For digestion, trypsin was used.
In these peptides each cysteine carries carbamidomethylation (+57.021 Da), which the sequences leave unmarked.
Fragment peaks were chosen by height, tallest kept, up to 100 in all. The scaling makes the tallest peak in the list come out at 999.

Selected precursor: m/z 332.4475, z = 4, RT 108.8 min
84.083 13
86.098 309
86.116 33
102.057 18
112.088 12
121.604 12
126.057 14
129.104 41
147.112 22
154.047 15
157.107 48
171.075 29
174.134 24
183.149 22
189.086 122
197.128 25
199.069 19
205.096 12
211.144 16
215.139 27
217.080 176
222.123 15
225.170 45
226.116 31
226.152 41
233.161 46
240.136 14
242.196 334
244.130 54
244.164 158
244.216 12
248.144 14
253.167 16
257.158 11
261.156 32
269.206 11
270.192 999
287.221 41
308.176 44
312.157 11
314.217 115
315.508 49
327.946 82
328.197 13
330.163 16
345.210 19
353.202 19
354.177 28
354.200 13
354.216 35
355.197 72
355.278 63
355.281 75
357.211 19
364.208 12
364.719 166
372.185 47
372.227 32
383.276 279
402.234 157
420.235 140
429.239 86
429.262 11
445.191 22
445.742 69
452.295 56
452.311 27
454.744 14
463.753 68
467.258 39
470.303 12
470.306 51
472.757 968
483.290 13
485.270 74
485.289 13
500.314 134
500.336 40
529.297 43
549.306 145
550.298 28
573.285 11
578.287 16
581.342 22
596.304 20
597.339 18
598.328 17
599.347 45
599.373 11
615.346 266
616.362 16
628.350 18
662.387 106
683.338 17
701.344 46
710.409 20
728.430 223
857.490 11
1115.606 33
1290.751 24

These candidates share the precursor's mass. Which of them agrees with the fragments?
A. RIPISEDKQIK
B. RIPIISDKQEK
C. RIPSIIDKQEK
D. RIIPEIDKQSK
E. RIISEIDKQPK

Best fit: E
How many b and y ions does each candidate match? 4 for A, 4 for B, 4 for C, 8 for D and 17 for E.

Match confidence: secure
Matched peaks: {"immonium L/I": 86.098, "y1-H2O": 129.104, "y1": 147.112, "SE-CO internal": 189.086, "SE-H2O internal": 199.069, "SE internal": 217.080, "QP internal": 226.116, "y2-H2O": 226.152, "a2": 242.196, "DK internal": 244.130, "y2": 244.164, "b2-NH3": 253.167, "KQ internal": 257.158, "b2": 270.192, "y5 2+": 308.176, "ISE-H2O internal": 312.157, "y8 3+": 315.508, "prec-H2O 4+": 327.946, "prec-NH3 4+": 328.197, "ISE internal": 330.163, "y9 3+": 353.202, "y3-H2O": 354.216, "y3-NH3": 355.197, "a3": 355.281, "IDK internal": 357.211, "y6 2+": 364.719, "DKQ internal": 372.185, "y3": 372.227, "b3": 383.276, "y7-H2O 2+": 420.235, "y7 2+": 429.239, "SEID internal": 445.191, "b4-H2O": 452.295, "y8-H2O 2+": 463.753, "b4": 470.306, "y8 2+": 472.757, "y4-NH3": 483.290, "IDKQ internal": 485.270, "y4": 500.314, "y9 2+": 529.297, "b5-H2O": 581.342, "y5-H2O": 597.339, "y5-NH3": 598.328, "b5": 599.347, "y5": 615.346, "y6-H2O": 710.409, "y6": 728.430}